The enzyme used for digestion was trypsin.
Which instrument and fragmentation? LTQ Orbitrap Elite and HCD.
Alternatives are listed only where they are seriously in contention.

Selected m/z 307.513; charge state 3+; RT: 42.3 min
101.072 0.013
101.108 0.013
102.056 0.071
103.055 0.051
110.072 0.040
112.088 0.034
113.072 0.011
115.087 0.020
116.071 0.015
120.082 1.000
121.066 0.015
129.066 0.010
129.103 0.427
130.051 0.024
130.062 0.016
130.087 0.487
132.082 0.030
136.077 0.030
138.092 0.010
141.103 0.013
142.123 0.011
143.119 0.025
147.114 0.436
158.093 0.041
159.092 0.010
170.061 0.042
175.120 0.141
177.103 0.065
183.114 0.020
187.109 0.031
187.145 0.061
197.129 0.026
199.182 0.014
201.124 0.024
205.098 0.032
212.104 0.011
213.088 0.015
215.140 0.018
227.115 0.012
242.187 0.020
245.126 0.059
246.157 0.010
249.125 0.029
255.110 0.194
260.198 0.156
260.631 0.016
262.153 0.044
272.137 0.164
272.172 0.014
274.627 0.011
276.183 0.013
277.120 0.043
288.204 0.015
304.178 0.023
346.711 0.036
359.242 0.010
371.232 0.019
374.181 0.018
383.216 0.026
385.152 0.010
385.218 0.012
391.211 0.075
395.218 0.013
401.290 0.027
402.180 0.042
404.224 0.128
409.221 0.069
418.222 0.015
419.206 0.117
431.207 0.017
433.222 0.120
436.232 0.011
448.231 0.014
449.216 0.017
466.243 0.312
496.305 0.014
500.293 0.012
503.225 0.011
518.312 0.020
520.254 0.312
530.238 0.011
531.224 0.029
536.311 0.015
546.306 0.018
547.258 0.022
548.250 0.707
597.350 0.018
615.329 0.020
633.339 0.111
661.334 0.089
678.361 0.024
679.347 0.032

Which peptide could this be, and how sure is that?
LDRFEIK, almost certain

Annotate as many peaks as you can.
120.082: F immonium, 548.250: internal DRFE, 130.087: y1-NH3, 147.114: y1, 129.103: y1-H2O, 260.198: y2, 404.224: y6^2+, 433.222: internal RFE, 419.206: internal DRF, 633.339: a5, 661.334: b5, 102.056: E immonium, 346.711: y5^2+, 112.088: R-NH3 immonium, 201.124: a2, 242.187: y2-H2O, 371.232: y3-H2O, 546.306: internal RFEI, 536.311: y4, 101.108: K immonium, 395.218: y6-H2O^2+, 385.218: b3

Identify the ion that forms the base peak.
The ion F immonium gives the peak at m/z 120.082; it corresponds to the immonium ion of phenylalanine.

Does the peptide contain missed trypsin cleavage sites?
It contains 1, located after R3.